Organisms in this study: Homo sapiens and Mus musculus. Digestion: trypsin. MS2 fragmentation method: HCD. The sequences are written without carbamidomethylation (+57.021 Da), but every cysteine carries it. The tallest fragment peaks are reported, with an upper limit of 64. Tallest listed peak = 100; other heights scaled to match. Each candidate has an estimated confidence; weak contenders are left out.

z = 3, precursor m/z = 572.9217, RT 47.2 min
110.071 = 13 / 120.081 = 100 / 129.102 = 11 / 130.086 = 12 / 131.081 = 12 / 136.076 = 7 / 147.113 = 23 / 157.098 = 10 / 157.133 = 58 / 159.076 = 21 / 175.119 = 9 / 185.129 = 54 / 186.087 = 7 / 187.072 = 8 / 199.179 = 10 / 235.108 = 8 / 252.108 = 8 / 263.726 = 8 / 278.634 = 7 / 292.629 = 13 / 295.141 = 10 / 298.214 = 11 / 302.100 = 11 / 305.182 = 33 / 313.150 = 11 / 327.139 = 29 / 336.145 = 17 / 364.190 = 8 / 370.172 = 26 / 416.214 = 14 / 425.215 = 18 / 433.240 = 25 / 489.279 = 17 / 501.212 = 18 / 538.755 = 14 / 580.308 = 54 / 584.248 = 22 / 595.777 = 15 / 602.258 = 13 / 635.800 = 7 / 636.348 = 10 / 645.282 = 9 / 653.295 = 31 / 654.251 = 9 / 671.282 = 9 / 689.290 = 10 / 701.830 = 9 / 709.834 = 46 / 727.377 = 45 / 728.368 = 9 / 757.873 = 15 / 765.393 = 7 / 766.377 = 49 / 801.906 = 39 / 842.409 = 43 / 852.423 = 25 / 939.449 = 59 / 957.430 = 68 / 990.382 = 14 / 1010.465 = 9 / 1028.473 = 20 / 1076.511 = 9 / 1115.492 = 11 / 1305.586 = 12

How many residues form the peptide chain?
16 residues in total.

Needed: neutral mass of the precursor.
In daltons, 1715.743, from (m/z − 1.00728) × 3.

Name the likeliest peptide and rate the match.
PSQGMTSADDFFQGTK
Confidence: 99%

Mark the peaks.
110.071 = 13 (none) / 120.081 = 100 (immonium F) / 129.102 = 11 (y1-H2O) / 130.086 = 12 (y1-NH3) / 131.081 = 12 (internal SA-CO) / 136.076 = 7 (none) / 147.113 = 23 (y1) / 157.098 = 10 (a2) / 157.133 = 58 (none) / 159.076 = 21 (internal SA) / 175.119 = 9 (none) / 185.129 = 54 (none) / 186.087 = 7 (internal QG) / 187.072 = 8 (internal AD) / 199.179 = 10 (none) / 235.108 = 8 (none) / 252.108 = 8 (none) / 263.726 = 8 (none) / 278.634 = 7 (none) / 292.629 = 13 (none) / 295.141 = 10 (b3-H2O) / 298.214 = 11 (none) / 302.100 = 11 (internal ADD) / 305.182 = 33 (y3) / 313.150 = 11 (b3) / 327.139 = 29 (none) / 336.145 = 17 (none) / 364.190 = 8 (y6++) / 370.172 = 26 (b4) / 416.214 = 14 (y4-NH3) / 425.215 = 18 (none) / 433.240 = 25 (y4) / 489.279 = 17 (none) / 501.212 = 18 (b5) / 538.755 = 14 (none) / 580.308 = 54 (y5) / 584.248 = 22 (b6-H2O) / 595.777 = 15 (none) / 602.258 = 13 (b6) / 635.800 = 7 (none) / 636.348 = 10 (none) / 645.282 = 9 (none) / 653.295 = 31 (none) / 654.251 = 9 (none) / 671.282 = 9 (b7-H2O) / 689.290 = 10 (b7) / 701.830 = 9 (none) / 709.834 = 46 (none) / 727.377 = 45 (y6) / 728.368 = 9 (none) / 757.873 = 15 (none) / 765.393 = 7 (none) / 766.377 = 49 (none) / 801.906 = 39 (none) / 842.409 = 43 (y7) / 852.423 = 25 (none) / 939.449 = 59 (none) / 957.430 = 68 (y8) / 990.382 = 14 (b10) / 1010.465 = 9 (y9-H2O) / 1028.473 = 20 (y9) / 1076.511 = 9 (none) / 1115.492 = 11 (y10) / 1305.586 = 12 (none)

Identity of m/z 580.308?
Peak at m/z 580.308, assigned y5: the last 5 residues (FQGTK), charge 1+.

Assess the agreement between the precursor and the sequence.
That is an error of -1.6 ppm, since the calculated m/z is 572.9226.